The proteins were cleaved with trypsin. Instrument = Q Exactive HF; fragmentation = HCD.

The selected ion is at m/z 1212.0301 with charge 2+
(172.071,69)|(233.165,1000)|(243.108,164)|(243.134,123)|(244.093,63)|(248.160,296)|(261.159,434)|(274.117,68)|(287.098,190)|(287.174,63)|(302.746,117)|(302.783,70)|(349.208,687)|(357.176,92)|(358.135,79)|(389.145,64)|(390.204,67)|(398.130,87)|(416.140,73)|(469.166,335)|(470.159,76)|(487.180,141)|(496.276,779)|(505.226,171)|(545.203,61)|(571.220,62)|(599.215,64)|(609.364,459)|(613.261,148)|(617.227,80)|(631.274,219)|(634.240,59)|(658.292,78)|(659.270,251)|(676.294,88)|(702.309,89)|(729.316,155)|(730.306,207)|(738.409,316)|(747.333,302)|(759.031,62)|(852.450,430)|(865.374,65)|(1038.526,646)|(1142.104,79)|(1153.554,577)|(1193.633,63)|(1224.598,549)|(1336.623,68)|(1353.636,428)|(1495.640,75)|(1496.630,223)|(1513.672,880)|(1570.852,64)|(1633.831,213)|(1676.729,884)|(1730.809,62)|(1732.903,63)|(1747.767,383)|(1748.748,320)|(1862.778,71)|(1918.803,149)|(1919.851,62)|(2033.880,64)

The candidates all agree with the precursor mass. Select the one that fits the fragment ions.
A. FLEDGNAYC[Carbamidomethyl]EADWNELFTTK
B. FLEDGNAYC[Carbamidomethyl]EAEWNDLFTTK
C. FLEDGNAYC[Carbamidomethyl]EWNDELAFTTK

Result: A, FLEDGNAYC[Carbamidomethyl]EADWNELFTTK.

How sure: near certain, 99%
Peak labels:
172.07,int. GN
233.17,a2+
243.11,int. GNA
243.13,int. LE
244.09,int. NE
248.16,y2+
261.16,b2+
287.10,int. DGN
349.21,y3+
357.18,int. NEL
358.14,int. DGNA
390.20,b3+
416.14,int. EDGN
496.28,y4+
505.23,b4+
545.20,int. DWNE
609.36,y5+
658.29,b6-H2O+
659.27,b6-NH3+
676.29,b6+
729.32,b7-H2O+
730.31,b7-NH3+
738.41,y6+
747.33,b7+
852.45,y7+
865.37,y14-H2O++
1038.53,y8+
1153.55,y9+
1224.60,y10+
1336.62,y11-NH3+
1353.64,y11+
1495.64,y12-H2O+
1496.63,y12-NH3+
1513.67,y12+
1676.73,y13+
1747.77,y14+
1918.80,y16+
2033.88,y17+